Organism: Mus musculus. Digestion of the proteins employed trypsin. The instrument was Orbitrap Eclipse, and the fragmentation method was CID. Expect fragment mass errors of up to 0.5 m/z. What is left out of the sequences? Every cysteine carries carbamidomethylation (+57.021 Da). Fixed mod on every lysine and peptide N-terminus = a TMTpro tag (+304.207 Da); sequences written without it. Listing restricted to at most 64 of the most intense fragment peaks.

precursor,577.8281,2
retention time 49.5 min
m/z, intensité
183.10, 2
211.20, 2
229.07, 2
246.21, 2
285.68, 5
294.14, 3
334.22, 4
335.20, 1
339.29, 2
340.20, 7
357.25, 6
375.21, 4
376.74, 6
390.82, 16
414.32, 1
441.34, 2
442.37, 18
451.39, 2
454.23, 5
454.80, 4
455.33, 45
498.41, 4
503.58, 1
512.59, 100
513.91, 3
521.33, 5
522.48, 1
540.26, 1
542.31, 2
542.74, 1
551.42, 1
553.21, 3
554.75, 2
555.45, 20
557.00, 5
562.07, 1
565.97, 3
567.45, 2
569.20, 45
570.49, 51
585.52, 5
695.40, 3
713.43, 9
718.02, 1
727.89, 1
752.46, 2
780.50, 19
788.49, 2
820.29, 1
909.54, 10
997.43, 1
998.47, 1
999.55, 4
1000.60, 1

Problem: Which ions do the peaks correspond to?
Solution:
mz,ion
246.21,y2
375.21,y3
713.43,y6
442.37,b1
570.49,b2
780.50,b4
390.82,b4^2+
909.54,b5
455.33,b5^2+
512.59,b6^2+
357.25,y3-H2O
695.40,y6-H2O
553.21,b2-NH3
569.20,precursor-H2O^2+

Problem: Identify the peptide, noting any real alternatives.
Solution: HQPIENL
Conf.: probable, 95%

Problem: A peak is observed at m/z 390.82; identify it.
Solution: m/z 390.82 is identified as b4^2+, representing the first 4 residues (HQPI), charge 2+.

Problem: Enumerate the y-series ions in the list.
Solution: y2, y3 and y6.

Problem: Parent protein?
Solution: ATP synthase peripheral stalk subunit d, mitochondrial (Atp5pd, Q9DCX2), residues 155 to 161.